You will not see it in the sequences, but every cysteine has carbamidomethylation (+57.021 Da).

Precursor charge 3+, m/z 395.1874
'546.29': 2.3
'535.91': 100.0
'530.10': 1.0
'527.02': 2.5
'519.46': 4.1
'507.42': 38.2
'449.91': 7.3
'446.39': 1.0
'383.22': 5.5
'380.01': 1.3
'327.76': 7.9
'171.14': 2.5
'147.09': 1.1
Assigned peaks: y1 147.09; y6^2 327.76; y8^2 449.91; y9^2 507.42; y10^2 535.91; b2 171.14; b10^2 519.46
ID: LGDDEAHLADK
Est. probability: 99%
PTMs: none
Calculated monoisotopic mass: 1182.5517 Da
Protein match: Thioredoxin-like protein Clot (Os06g0320000, Q5Z9Z3)
Position in protein: 120-130
Taxon: Oryza sativa
Precursor neutral mass: 1182.540 Da
Order not fixed by the main ion series: D4-E5, A6-D10

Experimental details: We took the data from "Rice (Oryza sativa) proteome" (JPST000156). The biological source of the sample is Oryza sativa. Protease used: trypsin. The mass spectrometer used for acquisition was LTQ Orbitrap. Fragment m/z values are accurate only to about 0.5.